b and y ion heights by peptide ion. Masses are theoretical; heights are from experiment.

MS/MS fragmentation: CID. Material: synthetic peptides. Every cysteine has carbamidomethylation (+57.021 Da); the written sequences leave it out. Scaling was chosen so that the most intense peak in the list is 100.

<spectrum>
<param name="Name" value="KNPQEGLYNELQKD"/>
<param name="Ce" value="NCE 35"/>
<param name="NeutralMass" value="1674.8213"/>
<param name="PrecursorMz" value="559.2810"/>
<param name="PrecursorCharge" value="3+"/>
<mzs>195.603 234.632 243.145 252.145 262.140 299.153 316.666 327.664 340.198 373.688 384.206 390.198 455.219 465.738 468.257 503.282 511.761 522.759 587.280 597.299 632.325 643.822 654.321 707.852 717.349 746.368 767.405 771.899 774.370 909.431 930.468 1022.515 1044.511 1079.537 1173.553 1286.638 1414.696</mzs>
<intensities>1 1 1 1 30 2 1 3 1 9 22 11 19 31 5 16 2 7 18 4 8 24 14 76 6 21 24 100 3 12 5 1 1 1 1 5 1</intensities>
<assignment>"y3++" "b4++" "b2" "y4++" "y2" "b5++" "y5++" "b6++" "b3" "y6++" "b7++" "y3" "y7++" "b8++" "b4" "y4" "y8++" "b9++" "b10++" "b5" "y5" "b11++" "b6" "b12++" "y12++" "y6" "b7" "b13++" "y13++" "y7" "b8" "y8" "b9" "y9" "b10" "b11" "b12"</assignment>
</spectrum>

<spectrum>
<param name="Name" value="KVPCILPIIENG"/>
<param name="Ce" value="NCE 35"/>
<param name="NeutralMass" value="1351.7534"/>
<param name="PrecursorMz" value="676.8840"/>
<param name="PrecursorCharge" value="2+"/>
<mzs>190.082 228.171 319.125 325.223 356.215 404.741 432.209 461.283 485.254 517.825 545.293 582.346 598.338 639.368 642.346 711.422 755.430 808.475 868.514 921.559 1028.544 1034.643 1125.597 1163.686 1224.666</mzs>
<intensities>1 7 13 1 1 1 13 1 4 16 2 41 43 86 96 100 37 3 2 41 1 70 36 41 1</intensities>
<assignment>"y2" "b2" "y3" "b3" "b6++" "b7++" "y4" "b8++" "b4" "b9++" "y5" "b10++" "b5" "b11++" "y6" "b6" "y7" "b7" "y8" "b8" "y9" "b9" "y10" "b10" "y11"</assignment>
</spectrum>

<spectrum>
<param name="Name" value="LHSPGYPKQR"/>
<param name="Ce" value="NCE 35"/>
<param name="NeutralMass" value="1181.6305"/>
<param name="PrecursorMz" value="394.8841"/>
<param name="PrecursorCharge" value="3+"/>
<mzs>152.092 175.119 216.140 246.632 251.150 264.666 303.178 328.164 338.182 346.198 374.709 376.690 423.235 431.272 440.737 466.751 492.257 504.767 528.325 535.281 655.320 691.389 748.410 845.463 880.468 932.495</mzs>
<intensities>1 1 1 1 38 16 2 1 4 2 3 1 21 2 1 100 2 1 12 11 2 1 1 1 1 1</intensities>
<assignment>"y2++" "y1" "y3++" "b5++" "b2" "y4++" "y2" "b6++" "b3" "y5++" "y6++" "b7++" "y7++" "y3" "b8++" "y8++" "b5" "b9++" "y4" "y9++" "b6" "y5" "y6" "y7" "b8" "y8"</assignment>
</spectrum>

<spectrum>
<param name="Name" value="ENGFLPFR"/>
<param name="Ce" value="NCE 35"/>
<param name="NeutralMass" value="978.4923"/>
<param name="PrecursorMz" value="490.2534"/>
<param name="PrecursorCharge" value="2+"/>
<mzs>175.119 244.093 266.666 301.114 322.187 340.200 368.711 419.240 425.732 448.183 532.324 561.267 658.320 679.393 736.414 805.388 850.457</mzs>
<intensities>1 2 1 1 2 1 1 100 1 3 36 4 1 3 9 1 1</intensities>
<assignment>"y1" "b2" "y4++" "b3" "y2" "y5++" "y6++" "y3" "y7++" "b4" "y4" "b5" "b6" "y5" "y6" "b7" "y7"</assignment>
</spectrum>

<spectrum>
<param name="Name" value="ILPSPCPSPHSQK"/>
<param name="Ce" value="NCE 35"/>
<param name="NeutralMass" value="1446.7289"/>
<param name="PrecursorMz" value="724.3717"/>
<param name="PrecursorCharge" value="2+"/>
<mzs>227.175 275.171 324.228 362.203 390.704 411.260 470.719 499.262 508.313 519.245 562.761 587.290 596.315 611.288 651.319 667.830 668.344 683.347 780.400 852.428 940.431 949.481 1037.483 1086.540 1124.515 1173.572 1221.568 1301.631</mzs>
<intensities>1 1 1 1 1 1 1 1 1 17 2 1 2 100 1 3 4 1 5 1 1 1 7 1 1 1 6 1</intensities>
<assignment>"b2" "y2" "b3" "y3" "y7++" "b4" "y8++" "y4" "b5" "y9++" "y10++" "b11++" "y5" "y11++" "b12++" "y12++" "b6" "y6" "y7" "b8" "y8" "b9" "y9" "b10" "y10" "b11" "y11" "b12"</assignment>
</spectrum>